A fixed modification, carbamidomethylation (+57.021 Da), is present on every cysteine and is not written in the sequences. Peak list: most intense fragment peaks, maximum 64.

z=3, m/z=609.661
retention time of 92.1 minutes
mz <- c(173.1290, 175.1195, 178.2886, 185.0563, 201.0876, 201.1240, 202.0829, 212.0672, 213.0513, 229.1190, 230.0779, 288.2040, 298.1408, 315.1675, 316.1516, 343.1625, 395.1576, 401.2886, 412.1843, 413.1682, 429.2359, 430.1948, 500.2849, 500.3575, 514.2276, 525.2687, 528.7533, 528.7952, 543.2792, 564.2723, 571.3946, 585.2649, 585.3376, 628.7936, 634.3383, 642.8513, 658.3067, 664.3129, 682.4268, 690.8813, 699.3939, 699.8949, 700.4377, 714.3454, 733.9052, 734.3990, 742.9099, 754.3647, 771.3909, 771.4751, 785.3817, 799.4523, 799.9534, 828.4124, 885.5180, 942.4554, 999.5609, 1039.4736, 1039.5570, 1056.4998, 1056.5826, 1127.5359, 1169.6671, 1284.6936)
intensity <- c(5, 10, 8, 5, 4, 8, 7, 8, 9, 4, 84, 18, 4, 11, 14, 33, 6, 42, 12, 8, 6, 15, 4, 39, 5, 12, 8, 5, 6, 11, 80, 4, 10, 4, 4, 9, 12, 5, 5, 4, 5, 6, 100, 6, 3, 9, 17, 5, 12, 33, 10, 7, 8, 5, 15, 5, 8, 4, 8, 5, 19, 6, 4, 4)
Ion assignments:
  173.1290 IS-CO internal
  175.1195 y1
  201.0876 AE internal
  201.1240 IS internal
  202.0829 a2
  212.0672 b2-H2O
  213.0513 b2-NH3
  229.1190 LD internal
  230.0779 b2
  288.2040 y2
  298.1408 SLD-H2O internal
  315.1675 a3
  316.1516 SLD internal
  343.1625 b3
  401.2886 y3
  412.1843 b4-H2O
  413.1682 b4-NH3
  429.2359 ISLD internal
  430.1948 b4
  500.2849 y9++
  500.3575 y4
  525.2687 b5-H2O
  528.7952 y10++
  543.2792 b5
  571.3946 y5
  585.3376 y11++
  634.3383 y12-NH3++
  642.8513 y12++
  658.3067 b6
  682.4268 y6-H2O
  690.8813 y13-NH3++
  699.3939 y13++
  699.8949 y13++ M+1
  700.4377 y6
  733.9052 y14-H2O++
  734.3990 y14-NH3++
  742.9099 y14++
  754.3647 b7-NH3
  771.3909 b7
  771.4751 y7
  799.4523 y15++
  799.9534 y15++ M+1
  828.4124 b8
  885.5180 y8
  942.4554 b9
  999.5609 y9
  1039.4736 b10-NH3
  1039.5570 y10-NH3
  1056.4998 b10
  1056.5826 y10
  1127.5359 b11
  1169.6671 y11
  1284.6936 y12
Call: DNISLDLGNNAEAVILR
Confidence in the match: confident
Lower-ranked matches: none
Molecular formula: C77H131N23O28 | Monoisotopic mass: 1825.9534 Da | Share of listed intensity explained: 92% | Source protein: Transcription termination/antitermination protein NusA (nusA, P0AFF8) | Protein positions: 148-164 | Taxon: Escherichia coli | Observed mass: 1825.961 Da | Residues whose order the peaks leave open: D1-N2

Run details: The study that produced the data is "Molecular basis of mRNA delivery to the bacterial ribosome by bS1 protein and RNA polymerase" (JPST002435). Material from Escherichia coli was analysed. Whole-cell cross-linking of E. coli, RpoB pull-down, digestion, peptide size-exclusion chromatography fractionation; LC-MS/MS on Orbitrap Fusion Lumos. Sample conditions: fraction: peptide SEC fraction 10. The proteins were cleaved with trypsin. The peptide ions were fragmented by HCD; the mass spectrometer was Orbitrap Fusion Lumos.